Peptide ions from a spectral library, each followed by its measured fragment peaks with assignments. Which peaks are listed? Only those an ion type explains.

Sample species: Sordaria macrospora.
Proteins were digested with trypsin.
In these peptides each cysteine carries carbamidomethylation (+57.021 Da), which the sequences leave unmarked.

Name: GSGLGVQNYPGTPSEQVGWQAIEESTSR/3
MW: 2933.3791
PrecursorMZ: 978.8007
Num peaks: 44
228.134 24 internal-VQ
256.130 19 internal-PGT
258.108 14 internal-EQ
262.151 46 y2
278.114 60 internal-NY
296.125 20 internal-PSE-H2O
314.135 37 internal-PSE
363.198 37 y3
372.166 21 internal-GWQ
442.192 145 internal-PSEQ
443.259 33 a6
450.230 151 y4
453.249 71 b6-H2O
471.254 39 b6
541.263 68 internal-PSEQV
569.256 40 internal-PGTPSE
579.272 170 y5
581.297 16 b7-H2O
599.309 17 b7
696.334 34 b8-NH3
708.317 388 y6
713.352 20 b8
803.398 15 y7-H2O
821.401 345 y7
858.409 79 b9-H2O
859.398 104 b9-NH3
876.419 172 b9
892.436 556 y8
1002.469 17 y9-H2O
1003.460 58 y9-NH3
1020.493 444 y9
1029.980 22 y19^2
1030.487 103 b11
1113.523 58 b12-H2O
1114.506 65 b12-NH3
1131.539 95 b12
1168.528 15 y21^2
1206.580 108 y10
1245.583 56 y11-H2O
1263.597 999 y11
1362.675 195 y12
1473.671 20 y13-NH3
1490.715 47 y13
1803.851 73 y16
Probability correct: 99%

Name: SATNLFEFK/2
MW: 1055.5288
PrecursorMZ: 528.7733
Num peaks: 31
74.060 170 Imm-T
84.045 82 Imm-E-H2O
84.081 160 Imm-K-NH3
86.097 999 Imm-L/I
120.081 182 Imm-F
129.103 277 y1-H2O
130.086 181 y1-NH3
147.113 366 y1
159.077 494 b2
242.114 38 b3-H2O
260.124 69 b3
276.173 67 y2-H2O
294.181 605 y2
329.182 95 internal-TNL
356.155 29 b4-H2O
357.141 38 b4-NH3
375.203 50 internal-NLF
390.203 40 internal-LFE
405.213 190 y3-H2O
423.224 182 y3
440.733 17 y7-H2O^2
469.238 18 b5-H2O
476.248 59 y8-H2O^2
487.255 17 b5
504.247 18 internal-NLFE
519.765 20 prec-H2O^2
570.293 419 y4
683.377 279 y5
780.385 46 y6-NH3
797.418 203 y6
898.465 300 y7
Probability correct: 99%

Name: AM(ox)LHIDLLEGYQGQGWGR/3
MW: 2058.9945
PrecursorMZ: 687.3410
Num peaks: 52
158.093 23 y1-NH3
169.061 36 internal-EG-H2O
175.119 59 y1
186.087 37 internal-QG
187.072 32 internal-EG
193.098 150 internal-GY-CO
201.124 29 internal-ID-CO
215.115 17 y2-NH3
215.139 26 internal-LE-CO
221.093 20 internal-GY
223.156 14 internal-LH-CO
229.118 47 internal-ID
232.140 179 y2
243.134 27 internal-LE
251.152 18 internal-LH
292.130 40 internal-YQ
300.156 210 internal-LEG
405.226 19 b4-CH4SO
405.712 13 b7^2
413.241 73 internal-LLEG
418.222 61 y3
458.216 21 y4-NH3
469.224 86 b4
475.242 291 y4
479.262 19 internal-LHID
518.305 22 b5-CH4SO
554.313 24 a5
582.308 93 b5
586.272 14 y5-NH3
603.302 92 y5
633.331 40 b6-CH4SO
643.296 63 y6-NH3
660.322 999 y6
697.333 231 b6
731.343 48 y13-NH3^2
746.420 39 b7-CH4SO
771.353 245 y7-NH3
782.426 50 a7
788.381 400 y7
810.420 410 b7
859.509 20 b8-CH4SO
923.505 220 b8
951.438 77 y8
991.446 18 y9-NH3
1008.465 231 y9
1045.567 67 b10-CH4SO
1052.544 140 b9
1109.564 270 b10
1119.489 18 y10-H2O
1120.490 52 y10-NH3
1137.497 68 y10
1272.619 19 b11
Probability correct: 99%